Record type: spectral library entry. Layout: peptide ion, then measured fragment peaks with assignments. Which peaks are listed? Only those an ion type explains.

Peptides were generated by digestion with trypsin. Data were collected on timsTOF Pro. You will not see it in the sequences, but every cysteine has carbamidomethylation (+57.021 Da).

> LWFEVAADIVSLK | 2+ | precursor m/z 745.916
1191.657: 100.0 "y11",
915.548: 93.1 "y9",
816.480: 92.2 "y8",
1044.592: 75.1 "y10",
300.171: 45.8 "b2",
446.295: 37.2 "y4",
674.407: 34.6 "y6",
272.173: 29.4 "a2",
463.196: 26.7 "internal WFE",
576.276: 23.9 "b4",
559.380: 19.3 "y5",
347.226: 18.3 "y3",
447.239: 11.4 "b3",
376.184: 9.1 "internal FEV",
357.177: 8.8 "internal VAAD",
1026.584: 7.9 "y10-H2O",
562.265: 6.4 "internal WFEV",
300.155: 5.9 "internal EVA"
Chance of being right: 99%

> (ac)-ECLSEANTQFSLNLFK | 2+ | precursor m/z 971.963
868.493: 100.0 "y7",
521.308: 64.8 "y4",
996.561: 64.5 "y8",
314.081: 52.7 "b2-H2O",
643.238: 51.9 "b5-H2O",
1075.431: 34.4 "b9",
445.174: 31.2 "b3",
1097.593: 28.0 "y9",
532.201: 27.4 "b4",
332.092: 25.0 "b2",
732.295: 25.0 "b6",
797.912: 19.1 "y14-NH3^2",
1222.497: 18.5 "b10"
Chance of being right: 99%

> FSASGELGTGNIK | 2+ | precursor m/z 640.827
702.413: 100.0 "y7",
589.328: 90.6 "y6",
1046.544: 58.1 "y11",
431.260: 48.8 "y4",
975.510: 47.0 "y10",
888.474: 41.4 "y9",
217.095: 12.6 "b2-H2O",
831.455: 12.3 "y8",
571.318: 11.2 "y6-H2O",
1133.576: 11.0 "y12",
288.133: 10.3 "b3-H2O"
Chance of being right: 99%